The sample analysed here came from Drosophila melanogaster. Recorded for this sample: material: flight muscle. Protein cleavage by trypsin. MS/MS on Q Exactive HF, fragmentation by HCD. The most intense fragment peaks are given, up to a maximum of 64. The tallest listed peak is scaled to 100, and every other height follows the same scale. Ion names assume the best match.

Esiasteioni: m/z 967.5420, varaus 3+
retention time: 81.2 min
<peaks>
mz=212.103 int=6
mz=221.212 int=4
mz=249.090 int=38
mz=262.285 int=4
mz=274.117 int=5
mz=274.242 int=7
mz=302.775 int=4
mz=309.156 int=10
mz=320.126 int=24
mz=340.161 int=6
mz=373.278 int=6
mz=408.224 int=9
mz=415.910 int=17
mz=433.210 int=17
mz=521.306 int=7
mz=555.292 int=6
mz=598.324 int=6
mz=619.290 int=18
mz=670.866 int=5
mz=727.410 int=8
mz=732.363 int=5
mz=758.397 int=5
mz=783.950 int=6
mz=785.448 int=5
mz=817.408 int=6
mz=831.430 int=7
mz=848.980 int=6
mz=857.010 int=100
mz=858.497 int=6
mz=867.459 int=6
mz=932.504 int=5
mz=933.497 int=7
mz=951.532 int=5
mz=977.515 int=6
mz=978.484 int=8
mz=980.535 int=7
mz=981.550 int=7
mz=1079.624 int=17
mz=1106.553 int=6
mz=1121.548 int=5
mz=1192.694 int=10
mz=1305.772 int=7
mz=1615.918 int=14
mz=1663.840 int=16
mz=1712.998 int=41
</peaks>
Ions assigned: 373.28 is y3, 867.46 is y7, 980.54 is y8, 1079.62 is y9, 1192.69 is y10, 1305.77 is y11, 1615.92 is y14, 1713.00 is y15, 857.01 is y15^2, 249.09 is b2, 320.13 is b3, 433.21 is b4, 619.29 is b5, 732.36 is b6, 831.43 is b7, 555.29 is b5-64, 212.10 is int PN, 309.16 is int PPN, 408.22 is int VPPN, 521.31 is int PPNVL
Candidate: M(ox)TALWLVNGSVPPNVLLVLNNEHLIK
Assignment confidence: firm
Modifications: oxidation on M1 | Monoisotopic mass: 2899.5994 Da | Error: +1.7 ppm | Explained intensity: 68% | Backbone bonds with an ion: 14 of 25 | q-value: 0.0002 | Neutral mass: 2899.604 Da | Order taken from the database: M1-T2, N8-V11, P13-V15, N20-H23, L24-K26